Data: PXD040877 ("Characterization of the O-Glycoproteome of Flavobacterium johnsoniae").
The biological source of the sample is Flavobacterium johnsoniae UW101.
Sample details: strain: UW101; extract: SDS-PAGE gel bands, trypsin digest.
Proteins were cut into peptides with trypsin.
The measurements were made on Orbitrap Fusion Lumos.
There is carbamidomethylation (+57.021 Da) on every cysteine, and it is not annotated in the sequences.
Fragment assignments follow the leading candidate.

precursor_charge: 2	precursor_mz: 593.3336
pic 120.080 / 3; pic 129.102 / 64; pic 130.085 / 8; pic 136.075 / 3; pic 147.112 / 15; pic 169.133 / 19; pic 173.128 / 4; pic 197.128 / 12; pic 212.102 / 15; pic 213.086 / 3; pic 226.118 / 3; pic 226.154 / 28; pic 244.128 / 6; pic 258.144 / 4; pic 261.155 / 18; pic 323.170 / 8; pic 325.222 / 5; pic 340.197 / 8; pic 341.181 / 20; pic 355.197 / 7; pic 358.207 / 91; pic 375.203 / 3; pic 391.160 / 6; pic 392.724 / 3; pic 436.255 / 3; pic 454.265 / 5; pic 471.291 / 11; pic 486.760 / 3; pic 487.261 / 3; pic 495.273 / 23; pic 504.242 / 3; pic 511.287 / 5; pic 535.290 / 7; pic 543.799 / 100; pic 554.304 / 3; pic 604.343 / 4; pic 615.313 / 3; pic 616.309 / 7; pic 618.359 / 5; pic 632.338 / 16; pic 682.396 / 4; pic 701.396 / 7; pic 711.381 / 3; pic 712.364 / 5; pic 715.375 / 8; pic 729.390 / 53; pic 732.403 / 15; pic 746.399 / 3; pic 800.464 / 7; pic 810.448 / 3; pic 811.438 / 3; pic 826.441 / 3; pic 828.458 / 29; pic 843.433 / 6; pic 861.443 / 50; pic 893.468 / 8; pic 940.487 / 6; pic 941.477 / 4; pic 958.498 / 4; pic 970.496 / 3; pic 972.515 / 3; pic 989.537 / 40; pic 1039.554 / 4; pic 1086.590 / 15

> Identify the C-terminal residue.
K, that is, lysine.

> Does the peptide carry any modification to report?
Negative.

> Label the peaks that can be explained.
F immonium at 120.080 | y1-H2O at 129.102 | y1-NH3 at 130.085 | y1 at 147.112 | a2 at 169.133 | b2 at 197.128 | internal-PN at 212.102 | internal-PK at 226.154 | y2-NH3 at 244.128 | internal-KE at 258.144 | y2 at 261.155 | b3 at 325.222 | y3-H2O at 340.197 | y3-NH3 at 341.181 | internal-PKE at 355.197 | y3 at 358.207 | internal-NFL at 375.203 | internal-ENF at 391.160 | b4-H2O at 436.255 | b4 at 454.265 | y4 at 471.291 | y8-NH3++ at 486.760 | y8-NH3++ isotope at 487.261 | y8++ at 495.273 | internal-ENFL at 504.242 | y9-NH3++ at 535.290 | y9++ at 543.799 | internal-PKENF at 616.309 | y5 at 618.359 | b6 at 715.375 | internal-PKENFL at 729.390 | y6 at 732.403 | a7 at 800.464 | b7-H2O at 810.448 | b7-NH3 at 811.438 | b7 at 828.458 | y7-H2O at 843.433 | y7 at 861.443 | y8-NH3 at 972.515 | y8 at 989.537 | b9 at 1039.554 | y9 at 1086.590

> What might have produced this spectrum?
VPKENFLPNK (near certain, 99%)

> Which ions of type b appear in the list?
b2, b3, b4, b6, b7 and b9.

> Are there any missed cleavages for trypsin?
Missed cleavage count: 1; located after K3.